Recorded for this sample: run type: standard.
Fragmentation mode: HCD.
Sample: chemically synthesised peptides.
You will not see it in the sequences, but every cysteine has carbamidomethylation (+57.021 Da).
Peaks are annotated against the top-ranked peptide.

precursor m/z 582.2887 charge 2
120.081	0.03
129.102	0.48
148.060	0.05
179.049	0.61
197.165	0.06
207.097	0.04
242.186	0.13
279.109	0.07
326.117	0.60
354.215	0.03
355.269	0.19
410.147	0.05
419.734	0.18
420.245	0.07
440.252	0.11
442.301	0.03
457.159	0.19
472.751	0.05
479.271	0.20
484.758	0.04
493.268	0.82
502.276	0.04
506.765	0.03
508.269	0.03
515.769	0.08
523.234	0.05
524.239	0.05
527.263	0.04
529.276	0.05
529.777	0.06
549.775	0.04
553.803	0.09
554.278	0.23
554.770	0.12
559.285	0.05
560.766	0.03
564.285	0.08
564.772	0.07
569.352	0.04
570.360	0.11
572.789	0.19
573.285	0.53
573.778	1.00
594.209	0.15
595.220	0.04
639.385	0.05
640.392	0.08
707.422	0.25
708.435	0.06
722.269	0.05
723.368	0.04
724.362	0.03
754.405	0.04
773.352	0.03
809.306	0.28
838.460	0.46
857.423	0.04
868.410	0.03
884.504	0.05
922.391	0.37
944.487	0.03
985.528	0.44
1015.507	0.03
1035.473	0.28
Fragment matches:
y_1 +C: 179.049
y_2 +F: 326.117
y_3 +M: 457.159
y_5 +QH: 722.269
y_6 +S: 809.306
y_7 +L: 922.391
y_8 +L: 1035.473
b_2 +KL: 242.186
b_3 +L: 355.269
b_4 +S: 442.301
b_5 +Q: 570.360
b_6 +H: 707.422
b_6++: 354.215
b_7 +M: 838.460
b_7++: 419.734
b_8 +F: 985.528
b_8++: 493.268
b_8-NH3++: 484.758
prec-H2O++: 573.285
prec-NH3++: 573.778
imm. F: 120.081
Candidate peptides: {"KLLSQHMFC": "near certain"}
Chemical formula: C51H82N14O13S2; Mass error: +0.1 ppm; Share of listed intensity explained: 67%; Bond coverage: 8 of 8